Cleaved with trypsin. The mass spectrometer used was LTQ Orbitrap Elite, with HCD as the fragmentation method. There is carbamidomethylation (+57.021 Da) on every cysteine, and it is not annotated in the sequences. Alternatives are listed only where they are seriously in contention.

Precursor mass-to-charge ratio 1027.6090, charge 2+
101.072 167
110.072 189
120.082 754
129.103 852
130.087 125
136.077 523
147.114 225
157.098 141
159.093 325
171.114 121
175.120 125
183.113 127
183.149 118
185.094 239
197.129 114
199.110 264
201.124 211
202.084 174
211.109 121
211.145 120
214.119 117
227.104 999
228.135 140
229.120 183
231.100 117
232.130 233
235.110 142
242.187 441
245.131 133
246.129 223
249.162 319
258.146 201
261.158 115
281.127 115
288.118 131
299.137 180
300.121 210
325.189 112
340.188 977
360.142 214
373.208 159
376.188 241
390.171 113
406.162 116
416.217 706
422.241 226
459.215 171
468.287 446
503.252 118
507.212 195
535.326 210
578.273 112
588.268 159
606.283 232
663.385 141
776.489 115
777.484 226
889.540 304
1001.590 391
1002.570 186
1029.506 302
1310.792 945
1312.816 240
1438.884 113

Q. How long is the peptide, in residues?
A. 18 residues long.

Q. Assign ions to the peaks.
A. {"y1 +K": 147.11, "y3 +FQ": 422.24, "y4 +I": 535.33, "y5 +Q": 663.39, "y9": 1001.59, "y12 +PLV": 1310.79, "y13 +K": 1438.88, "y14++ +L": 776.49, "y16++ +PE": 889.54, "b4": 503.25, "y1-H2O": 129.10, "y1-NH3": 130.09, "y2-NH3": 258.15, "a2": 249.16, "int VGPA": 325.19, "int PEL": 340.19, "int PELK": 468.29, "immonium Q": 101.07, "immonium F": 120.08, "immonium Y": 136.08}

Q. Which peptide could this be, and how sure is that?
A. IYPELKPLVGPAIQIFQK, near certain

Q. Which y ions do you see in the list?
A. y1, y3, y4, y5, y9, y12, y13, y14 and y16.

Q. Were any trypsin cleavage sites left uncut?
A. None were missed.

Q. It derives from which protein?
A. Mannan endo-1,6-alpha-mannosidase (CAALFM_C302140CA, A0A1D8PJF0), residues 65 to 82.